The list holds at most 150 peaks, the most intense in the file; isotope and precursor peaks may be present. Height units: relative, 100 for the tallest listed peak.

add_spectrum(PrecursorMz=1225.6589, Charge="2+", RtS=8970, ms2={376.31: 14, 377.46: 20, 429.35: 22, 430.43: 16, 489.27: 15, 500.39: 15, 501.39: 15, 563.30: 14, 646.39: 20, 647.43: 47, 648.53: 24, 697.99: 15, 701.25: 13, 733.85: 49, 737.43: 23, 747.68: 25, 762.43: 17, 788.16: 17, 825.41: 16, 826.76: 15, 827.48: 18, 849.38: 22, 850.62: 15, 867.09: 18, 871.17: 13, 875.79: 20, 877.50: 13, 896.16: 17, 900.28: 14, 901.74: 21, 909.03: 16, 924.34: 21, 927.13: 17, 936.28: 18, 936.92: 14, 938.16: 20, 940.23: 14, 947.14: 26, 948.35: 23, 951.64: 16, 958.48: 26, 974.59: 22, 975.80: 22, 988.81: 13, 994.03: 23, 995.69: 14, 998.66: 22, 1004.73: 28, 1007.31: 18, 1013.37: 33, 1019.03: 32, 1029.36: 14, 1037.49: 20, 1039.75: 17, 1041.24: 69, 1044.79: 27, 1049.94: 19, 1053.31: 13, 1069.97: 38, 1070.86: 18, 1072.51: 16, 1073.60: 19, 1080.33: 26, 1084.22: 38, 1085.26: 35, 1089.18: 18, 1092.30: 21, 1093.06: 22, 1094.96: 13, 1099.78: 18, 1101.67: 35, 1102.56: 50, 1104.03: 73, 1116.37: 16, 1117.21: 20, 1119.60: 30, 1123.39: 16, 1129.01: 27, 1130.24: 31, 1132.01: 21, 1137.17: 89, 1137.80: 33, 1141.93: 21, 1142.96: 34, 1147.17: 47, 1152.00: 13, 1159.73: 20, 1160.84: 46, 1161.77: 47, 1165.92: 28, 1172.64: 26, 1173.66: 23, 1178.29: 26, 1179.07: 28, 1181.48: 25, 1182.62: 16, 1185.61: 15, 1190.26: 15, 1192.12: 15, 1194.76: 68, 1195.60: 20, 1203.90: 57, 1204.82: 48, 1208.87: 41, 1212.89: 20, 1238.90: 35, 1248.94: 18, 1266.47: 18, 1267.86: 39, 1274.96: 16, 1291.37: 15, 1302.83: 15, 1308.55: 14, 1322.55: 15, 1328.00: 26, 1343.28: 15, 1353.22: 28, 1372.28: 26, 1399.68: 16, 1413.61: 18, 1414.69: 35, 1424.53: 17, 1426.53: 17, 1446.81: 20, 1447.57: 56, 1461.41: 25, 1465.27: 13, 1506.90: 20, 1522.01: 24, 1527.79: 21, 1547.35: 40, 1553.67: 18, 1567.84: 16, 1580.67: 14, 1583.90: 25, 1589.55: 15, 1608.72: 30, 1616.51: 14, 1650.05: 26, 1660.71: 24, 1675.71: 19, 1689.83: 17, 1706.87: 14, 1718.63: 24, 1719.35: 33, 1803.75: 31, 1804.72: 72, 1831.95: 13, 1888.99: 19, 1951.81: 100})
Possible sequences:
1) [TMT6plex]-QAAPC[Nethylmaleimide]VLFFDELDSIAK[TMT6plex] (probable)
Elemental formula: C107[13C]8H178N22[15N]2O32S; Theoretical neutral mass: 2449.2969 Da; Mass error: +2.6 ppm; Intensity explained: 9%; Cleavages seen: 9 of 16; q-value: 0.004; Protein: Transitional endoplasmic reticulum ATPase (Vcp, Q01853); Precursor neutral mass: 2449.303 Da
Peak annotations: y1+ = 376.31 | b2+ or y2-H2O+ = 429.35 | b3+ = 500.39 | y4+ = 647.43 | y4+ M+1 = 648.53 | y5+ = 762.43 | b5+ = 825.41 | b6+ = 924.34 | y7+ = 1004.73 | b7+ = 1037.49 | y8+ = 1119.60 | y10+ = 1413.61 | b10+ = 1446.81 | b13+ = 1803.75

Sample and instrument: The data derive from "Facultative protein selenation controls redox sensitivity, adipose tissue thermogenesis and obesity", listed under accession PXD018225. The sample was obtained from Mus musculus. Digestion: trypsin. Acquisition details: instrument LTQ Orbitrap Velos, fragmentation CID. Low-resolution MS/MS; allow 0.5 m/z on fragment masses.